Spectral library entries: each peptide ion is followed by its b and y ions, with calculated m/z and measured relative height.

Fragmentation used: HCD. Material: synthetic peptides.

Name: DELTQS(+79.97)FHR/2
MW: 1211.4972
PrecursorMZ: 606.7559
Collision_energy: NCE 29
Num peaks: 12
175.119 22 y1
245.077 100 b2
312.178 12 y2
358.161 25 b3
428.179 6 y6++
459.209 9 b4
459.246 8 y3
484.721 14 y7++
626.245 10 y4
754.303 6 y5
855.351 36 y6
968.435 9 y7

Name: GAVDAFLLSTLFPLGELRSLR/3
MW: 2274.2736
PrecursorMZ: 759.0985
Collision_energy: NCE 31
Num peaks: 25
129.066 6 b2
175.119 13 y1
228.134 9 b3
322.714 2 y5++
343.161 11 b4
375.235 3 y3
414.198 9 b5
520.814 18 y9++
561.267 6 b6
594.348 21 y10++
644.420 4 y5
650.890 16 y11++
674.351 5 b7
701.414 29 y12++
744.930 100 y13++
787.435 2 b8
801.472 96 y14++
830.484 2 y7
858.014 67 y15++
931.549 55 y16++
967.067 24 y17++
1024.581 43 y18++
1040.621 9 y9
1074.115 4 y19++
1187.690 2 y10

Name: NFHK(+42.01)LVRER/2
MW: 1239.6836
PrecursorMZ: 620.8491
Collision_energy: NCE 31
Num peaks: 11
175.119 100 y1
304.162 12 y2
399.178 35 b3
490.293 95 y7++
563.828 39 y8++
569.283 19 b4
672.415 32 y5
781.436 12 b6
842.521 35 y6
937.537 13 b7
1066.579 58 b8

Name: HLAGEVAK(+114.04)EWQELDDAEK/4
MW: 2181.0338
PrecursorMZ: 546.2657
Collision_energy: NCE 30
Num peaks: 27
147.113 16 y1
251.150 35 b2
276.155 7 y2
322.187 5 b3
339.682 4 b7++
345.669 5 y6++
347.193 14 y3
379.209 18 b4
460.751 4 b8++
462.219 19 y4
508.251 100 b5
525.272 6 b9++
577.246 54 y5
607.320 53 b6
618.312 8 b10++
678.357 35 b7
682.341 6 b11++
690.330 51 y6
746.863 8 b12++
752.849 22 y11++
788.368 15 y12++
819.373 48 y7
920.495 6 b8
947.432 10 y8
1049.537 4 b9
1133.511 11 y9
1262.554 7 y10

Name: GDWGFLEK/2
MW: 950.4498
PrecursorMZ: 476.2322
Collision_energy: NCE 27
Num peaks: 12
147.113 13 y1
173.056 22 b2
276.155 13 y2
359.135 4 b3
389.239 16 y3
390.208 29 y6++
416.156 4 b4
447.721 2 y7++
536.308 17 y4
563.225 2 b5
593.329 100 y5
779.409 56 y6

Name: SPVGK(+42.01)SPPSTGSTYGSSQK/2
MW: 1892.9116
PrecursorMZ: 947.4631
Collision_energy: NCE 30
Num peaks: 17
185.092 9 b2
284.160 9 b3
341.182 4 b4
506.257 7 y5
511.287 29 b5
598.320 24 b6
600.281 3 y12++
648.807 27 y13++
669.320 3 y6
903.947 2 y18++
914.421 11 y9
1015.469 3 y10
1102.501 2 y11
1199.554 16 y12
1296.607 100 y13
1383.639 37 y14
1610.766 10 y16

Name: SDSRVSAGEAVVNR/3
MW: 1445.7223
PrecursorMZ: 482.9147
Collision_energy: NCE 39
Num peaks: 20
175.119 50 y1
203.066 7 b2
273.138 3 b5++
289.162 27 y2
388.230 100 y3
446.199 11 b4
487.299 56 y4
501.272 6 y10++
545.268 5 b5
558.336 51 y5
622.839 10 y12++
632.300 9 b6
680.352 2 y13++
703.337 8 b7
744.400 8 y7
760.358 24 b8
815.437 2 y8
889.401 25 b9
902.469 2 y9
960.438 8 b10